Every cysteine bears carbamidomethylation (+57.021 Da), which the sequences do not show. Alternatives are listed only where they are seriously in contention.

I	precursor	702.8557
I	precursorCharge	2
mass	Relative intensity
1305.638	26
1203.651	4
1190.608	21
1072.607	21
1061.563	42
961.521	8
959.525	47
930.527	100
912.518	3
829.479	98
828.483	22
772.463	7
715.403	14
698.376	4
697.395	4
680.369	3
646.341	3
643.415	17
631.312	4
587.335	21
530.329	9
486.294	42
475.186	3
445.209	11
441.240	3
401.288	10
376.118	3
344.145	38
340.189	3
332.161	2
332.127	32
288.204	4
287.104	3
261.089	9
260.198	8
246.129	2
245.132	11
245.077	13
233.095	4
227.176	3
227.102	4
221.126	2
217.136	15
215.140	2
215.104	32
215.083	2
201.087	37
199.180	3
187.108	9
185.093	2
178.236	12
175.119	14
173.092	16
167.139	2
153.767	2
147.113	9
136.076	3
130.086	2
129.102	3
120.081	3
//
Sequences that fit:
- VDEMTGELEILR | 99%
Modified residues: none
Calculated mass: 1403.6966 Da
Backbone bonds with an ion: 11 of 11
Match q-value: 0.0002
Observed mass: 1403.697 Da
Assignments: 175.119 y1, 187.108 a2, 199.180 int(IL-CO), 215.083 int(MT-H2O), 215.104 b2, 227.176 int(IL), 233.095 int(MT), 245.077 int(DE), 261.089 int(EM), 288.204 y2, 344.145 b3, 376.118 int(DEM), 401.288 y3, 475.186 b4, 530.329 y4, 643.415 y5, 772.463 y6, 829.479 y7, 912.518 y8-H2O, 930.527 y8, 1061.563 y9, 1190.608 y10, 1305.638 y11

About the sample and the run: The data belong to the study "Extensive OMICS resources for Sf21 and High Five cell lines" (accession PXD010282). Species listed for the study: Spodoptera frugiperda and Trichoplusia ni. Conditions of this sample: strain: High Five; material: cells; extract: tryptic peptides, high pH reversed-phase prefractionated; method: MaxQuant Andromeda peak list, HCD FTMS. The enzyme used for digestion was trypsin. Peaks come from MaxQuant's processed lists, in which most multiply charged fragments are given as 1+.